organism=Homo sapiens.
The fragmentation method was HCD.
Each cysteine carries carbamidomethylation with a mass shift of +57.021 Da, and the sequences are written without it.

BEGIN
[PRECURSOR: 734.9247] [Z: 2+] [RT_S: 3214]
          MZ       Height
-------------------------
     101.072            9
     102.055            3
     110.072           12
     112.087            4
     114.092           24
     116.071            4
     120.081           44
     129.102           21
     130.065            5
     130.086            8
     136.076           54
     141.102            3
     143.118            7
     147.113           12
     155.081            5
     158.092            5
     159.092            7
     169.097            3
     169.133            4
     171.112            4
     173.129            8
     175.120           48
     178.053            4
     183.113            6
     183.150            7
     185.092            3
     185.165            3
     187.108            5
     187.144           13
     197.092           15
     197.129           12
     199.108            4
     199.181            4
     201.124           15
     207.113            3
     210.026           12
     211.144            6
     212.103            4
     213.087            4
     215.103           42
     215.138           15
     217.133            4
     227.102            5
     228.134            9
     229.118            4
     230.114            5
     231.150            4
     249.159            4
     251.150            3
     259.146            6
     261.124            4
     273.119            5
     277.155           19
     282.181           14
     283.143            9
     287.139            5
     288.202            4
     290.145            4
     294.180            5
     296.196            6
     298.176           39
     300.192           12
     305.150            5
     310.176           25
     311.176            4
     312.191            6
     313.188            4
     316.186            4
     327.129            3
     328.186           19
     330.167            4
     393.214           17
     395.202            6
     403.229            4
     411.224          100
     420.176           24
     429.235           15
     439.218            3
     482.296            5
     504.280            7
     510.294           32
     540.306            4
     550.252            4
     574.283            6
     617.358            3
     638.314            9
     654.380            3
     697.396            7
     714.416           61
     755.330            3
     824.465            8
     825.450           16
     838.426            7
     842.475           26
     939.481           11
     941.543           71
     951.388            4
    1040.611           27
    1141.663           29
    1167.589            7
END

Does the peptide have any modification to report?
Yes, report acetylation on the N-terminus.

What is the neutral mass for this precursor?
The expression (m/z − 1.00728) × 2 evaluates to 1467.835 Da.

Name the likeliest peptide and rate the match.
[Acetyl]-ATLTVVQPLTLDR
Probability: 99%
Also possible: n/a

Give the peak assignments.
[(101.072, "immonium Q"), (112.087, "immonium R-NH3"), (158.092, "y1-NH3"), (173.129, "internal TV-CO"), (175.120, "y1"), (183.113, "internal TV-H2O"), (183.150, "internal PL-CO"), (187.108, "a2"), (187.144, "internal TL-CO"), (197.092, "b2-H2O"), (197.129, "internal TL-H2O"), (201.124, "internal TV"), (211.144, "internal PL"), (215.103, "b2"), (215.138, "internal TL"), (228.134, "internal VQ"), (229.118, "internal LD"), (273.119, "y2-NH3"), (290.145, "y2"), (294.180, "internal PLT-H2O"), (298.176, "internal TLT-H2O"), (300.192, "a3"), (310.176, "b3-H2O"), (312.191, "internal PLT"), (316.186, "internal TLT"), (328.186, "b3"), (330.167, "internal TLD"), (403.229, "y3"), (411.224, "b4-H2O"), (429.235, "b4"), (504.280, "y4"), (510.294, "b5-H2O"), (540.306, "internal PLTLD"), (617.358, "y5"), (697.396, "y6-NH3"), (714.416, "y6"), (824.465, "y7-H2O"), (825.450, "y7-NH3"), (842.475, "y7"), (941.543, "y8"), (1040.611, "y9"), (1141.663, "y10")]

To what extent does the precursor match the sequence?
Against the calculated m/z of 734.9221, the error is +3.5 ppm.